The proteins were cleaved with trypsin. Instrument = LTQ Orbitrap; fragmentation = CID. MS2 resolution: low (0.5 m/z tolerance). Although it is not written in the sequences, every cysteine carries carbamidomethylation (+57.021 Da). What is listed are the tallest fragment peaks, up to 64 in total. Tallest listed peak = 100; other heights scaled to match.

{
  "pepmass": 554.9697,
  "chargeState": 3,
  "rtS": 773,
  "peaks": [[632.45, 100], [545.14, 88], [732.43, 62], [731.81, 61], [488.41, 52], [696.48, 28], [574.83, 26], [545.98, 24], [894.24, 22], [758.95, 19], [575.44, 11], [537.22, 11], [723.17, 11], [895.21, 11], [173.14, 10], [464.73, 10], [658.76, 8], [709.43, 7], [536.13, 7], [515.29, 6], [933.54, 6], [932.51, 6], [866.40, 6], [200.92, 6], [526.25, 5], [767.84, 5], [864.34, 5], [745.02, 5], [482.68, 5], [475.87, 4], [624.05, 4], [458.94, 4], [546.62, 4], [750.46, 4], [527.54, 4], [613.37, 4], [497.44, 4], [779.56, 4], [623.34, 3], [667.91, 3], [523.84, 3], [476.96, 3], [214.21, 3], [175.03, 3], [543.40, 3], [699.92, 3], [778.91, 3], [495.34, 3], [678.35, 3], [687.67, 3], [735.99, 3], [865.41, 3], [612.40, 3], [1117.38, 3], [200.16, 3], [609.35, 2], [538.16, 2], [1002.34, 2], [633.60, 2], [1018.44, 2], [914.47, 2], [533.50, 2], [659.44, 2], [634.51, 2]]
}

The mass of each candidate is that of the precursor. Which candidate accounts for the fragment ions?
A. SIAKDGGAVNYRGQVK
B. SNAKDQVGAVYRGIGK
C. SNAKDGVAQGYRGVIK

Candidate A: SIAKDGGAVNYRGQVK. For the b and y ions, the match counts are 13 for A, 4 for B and 7 for C.

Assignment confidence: secure
Peak labels:
* 173.14 = a(2)
* 464.73 = y(13)+++
* 488.41 = y(14)+++
* 515.29 = b(5)
* 574.83 = y(11)++
* 632.45 = y(12)++
* 696.48 = y(13)++
* 709.43 = b(14)++
* 723.17 = y(14)-H2O++
* 731.81 = y(14)++
* 750.46 = y(6)
* 758.95 = b(15)++
* 864.34 = y(7)
* 865.41 = y(7) isotope